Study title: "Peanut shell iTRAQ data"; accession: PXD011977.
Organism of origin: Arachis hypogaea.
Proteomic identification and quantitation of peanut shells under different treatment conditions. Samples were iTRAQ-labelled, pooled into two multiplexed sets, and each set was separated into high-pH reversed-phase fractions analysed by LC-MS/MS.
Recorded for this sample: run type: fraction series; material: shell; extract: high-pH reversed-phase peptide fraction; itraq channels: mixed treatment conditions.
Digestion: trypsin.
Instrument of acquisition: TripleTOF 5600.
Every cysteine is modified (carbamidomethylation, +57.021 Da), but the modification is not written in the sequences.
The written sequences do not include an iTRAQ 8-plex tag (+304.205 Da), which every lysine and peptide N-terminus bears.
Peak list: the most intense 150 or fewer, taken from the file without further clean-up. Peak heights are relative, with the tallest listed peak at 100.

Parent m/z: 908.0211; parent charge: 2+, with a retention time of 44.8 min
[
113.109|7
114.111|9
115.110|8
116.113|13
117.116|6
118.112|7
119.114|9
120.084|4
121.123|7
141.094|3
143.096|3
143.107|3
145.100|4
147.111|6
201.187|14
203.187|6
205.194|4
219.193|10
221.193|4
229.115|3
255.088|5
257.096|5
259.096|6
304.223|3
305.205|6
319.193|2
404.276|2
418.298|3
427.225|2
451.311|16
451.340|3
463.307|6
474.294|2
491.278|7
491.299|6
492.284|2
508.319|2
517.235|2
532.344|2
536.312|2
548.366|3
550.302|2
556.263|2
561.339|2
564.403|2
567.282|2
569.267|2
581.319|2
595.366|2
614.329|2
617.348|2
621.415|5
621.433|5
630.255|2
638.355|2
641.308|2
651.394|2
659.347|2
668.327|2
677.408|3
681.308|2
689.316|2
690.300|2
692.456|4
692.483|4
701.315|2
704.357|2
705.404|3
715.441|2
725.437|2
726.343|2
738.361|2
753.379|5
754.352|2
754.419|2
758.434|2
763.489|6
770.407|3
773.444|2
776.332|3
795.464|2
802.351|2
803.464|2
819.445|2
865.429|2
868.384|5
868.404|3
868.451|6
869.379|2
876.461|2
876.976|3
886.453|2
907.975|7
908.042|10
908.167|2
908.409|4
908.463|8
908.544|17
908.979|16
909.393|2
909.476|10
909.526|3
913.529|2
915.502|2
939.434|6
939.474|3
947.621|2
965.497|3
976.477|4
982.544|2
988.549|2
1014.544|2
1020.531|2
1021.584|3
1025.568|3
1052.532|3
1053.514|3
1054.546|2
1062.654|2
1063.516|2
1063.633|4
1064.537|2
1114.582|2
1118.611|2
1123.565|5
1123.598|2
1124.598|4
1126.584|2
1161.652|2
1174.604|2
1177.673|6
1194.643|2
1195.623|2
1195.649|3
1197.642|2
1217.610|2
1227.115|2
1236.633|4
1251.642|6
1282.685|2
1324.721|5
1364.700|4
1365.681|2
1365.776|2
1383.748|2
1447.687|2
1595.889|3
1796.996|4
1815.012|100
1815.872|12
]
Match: WFDDALAAGLK
Assignment confidence: 99%
Other possibilities: -
PTMs: only the fixed ones
Error: +4.9 ppm
Explained intensity: 39%
Cleavages seen: 10 of 10
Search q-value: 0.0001
Source protein: NAD(P)H-hydrate epimerase (Ahy_A08g038486, A0A445BTK6)
Residues: 359-369
Observed mass: 1814.028 Da
Residues whose order the peaks leave open: none
Peaks accounted for: 113.109 (reporter ion) | 114.111 (reporter ion) | 115.110 (reporter ion) | 116.113 (reporter ion) | 117.116 (reporter ion) | 118.112 (reporter ion) | 119.114 (reporter ion) | 121.123 (reporter ion) | 451.311 (y1) | 491.299 (b1) | 564.403 (y2) | 621.433 (y3) | 638.355 (b2) | 692.456 (y4) | 753.379 (b3) | 763.489 (y5) | 868.404 (b4) | 939.434 (b5) | 947.621 (y7) | 1052.532 (b6) | 1062.654 (y8) | 1123.565 (b7) | 1177.673 (y9) | 1251.642 (b9) | 1324.721 (y10) | 1364.700 (b10) | 1815.012 (prec)